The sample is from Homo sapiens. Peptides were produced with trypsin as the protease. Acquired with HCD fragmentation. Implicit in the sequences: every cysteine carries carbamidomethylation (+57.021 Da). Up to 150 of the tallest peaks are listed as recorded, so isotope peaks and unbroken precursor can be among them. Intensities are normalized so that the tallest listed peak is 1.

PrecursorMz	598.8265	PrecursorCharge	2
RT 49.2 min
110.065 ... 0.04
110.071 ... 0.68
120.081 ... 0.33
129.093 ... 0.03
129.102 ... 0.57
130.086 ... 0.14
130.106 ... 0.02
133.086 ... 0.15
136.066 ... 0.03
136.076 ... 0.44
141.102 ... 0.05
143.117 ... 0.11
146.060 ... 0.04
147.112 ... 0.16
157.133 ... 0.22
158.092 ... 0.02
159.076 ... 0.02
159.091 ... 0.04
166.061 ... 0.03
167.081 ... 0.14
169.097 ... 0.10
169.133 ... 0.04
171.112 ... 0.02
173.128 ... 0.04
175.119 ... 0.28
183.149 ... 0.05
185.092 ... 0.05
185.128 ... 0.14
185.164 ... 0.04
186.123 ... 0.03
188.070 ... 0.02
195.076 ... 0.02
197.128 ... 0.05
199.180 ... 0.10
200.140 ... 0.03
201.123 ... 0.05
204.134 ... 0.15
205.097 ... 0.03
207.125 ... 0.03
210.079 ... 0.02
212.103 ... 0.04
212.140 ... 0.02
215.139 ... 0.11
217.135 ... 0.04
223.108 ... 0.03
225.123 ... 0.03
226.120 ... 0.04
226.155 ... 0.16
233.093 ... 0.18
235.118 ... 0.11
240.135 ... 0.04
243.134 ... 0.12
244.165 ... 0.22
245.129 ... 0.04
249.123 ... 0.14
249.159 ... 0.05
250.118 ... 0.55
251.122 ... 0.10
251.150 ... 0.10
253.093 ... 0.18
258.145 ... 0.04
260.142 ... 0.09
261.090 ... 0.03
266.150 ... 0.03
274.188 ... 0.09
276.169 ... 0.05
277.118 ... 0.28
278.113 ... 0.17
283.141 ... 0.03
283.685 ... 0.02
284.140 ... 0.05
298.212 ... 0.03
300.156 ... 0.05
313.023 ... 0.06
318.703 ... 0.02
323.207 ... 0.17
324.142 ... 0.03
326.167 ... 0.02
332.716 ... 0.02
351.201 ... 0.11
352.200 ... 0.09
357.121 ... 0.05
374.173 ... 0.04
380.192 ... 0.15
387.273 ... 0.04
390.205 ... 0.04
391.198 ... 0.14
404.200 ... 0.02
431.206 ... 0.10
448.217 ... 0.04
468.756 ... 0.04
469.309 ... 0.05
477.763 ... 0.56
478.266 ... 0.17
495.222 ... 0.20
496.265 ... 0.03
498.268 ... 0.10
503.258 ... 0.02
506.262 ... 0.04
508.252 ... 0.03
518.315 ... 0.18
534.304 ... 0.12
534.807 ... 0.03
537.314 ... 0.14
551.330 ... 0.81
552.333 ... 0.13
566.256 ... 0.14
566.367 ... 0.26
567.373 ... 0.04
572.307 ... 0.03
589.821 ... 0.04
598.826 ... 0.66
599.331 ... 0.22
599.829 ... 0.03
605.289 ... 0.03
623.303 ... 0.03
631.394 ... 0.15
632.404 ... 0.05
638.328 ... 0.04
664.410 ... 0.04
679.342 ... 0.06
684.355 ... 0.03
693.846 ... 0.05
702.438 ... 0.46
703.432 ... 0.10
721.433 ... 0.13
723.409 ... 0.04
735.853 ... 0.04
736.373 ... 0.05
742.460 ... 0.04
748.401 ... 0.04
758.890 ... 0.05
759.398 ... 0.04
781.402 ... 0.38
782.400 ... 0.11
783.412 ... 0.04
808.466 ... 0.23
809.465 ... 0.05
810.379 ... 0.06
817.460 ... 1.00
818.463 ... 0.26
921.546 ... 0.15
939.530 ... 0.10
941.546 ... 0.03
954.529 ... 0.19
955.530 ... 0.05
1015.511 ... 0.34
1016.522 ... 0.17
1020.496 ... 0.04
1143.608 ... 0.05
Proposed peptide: [Acetyl]-SLHDAIMIVR (confidence 99%)
PTMs: acetylation on the N-terminus
Formula: C52H89N15O15S
Calculated monoisotopic mass: 1195.6383 Da
Species: Homo sapiens
Neutral mass: 1195.638 Da
Assignments: 110.071 immonium H, 158.092 y1-17, 175.119 y1, 215.139 a2, 225.123 b2-18, 243.134 b2, 274.188 y2, 300.156 internal-DAI, 352.200 a3, 380.192 b3, 387.273 y3, 468.756 y8-18(2+), 477.763 y8(2+), 478.266 y8(2+) 13C, 495.222 b4, 518.315 y4, 534.304 y9(2+), 534.807 y9(2+) 13C, 566.256 b5, 589.821 precursor-18(2+), 598.826 precursor(2+), 599.331 precursor(2+) 13C, 599.829 precursor(2+) 13C2, 631.394 y5, 679.342 b6, 702.438 y6, 810.379 b7, 817.460 y7, 818.463 y7 13C, 954.529 y8, 955.530 y8 13C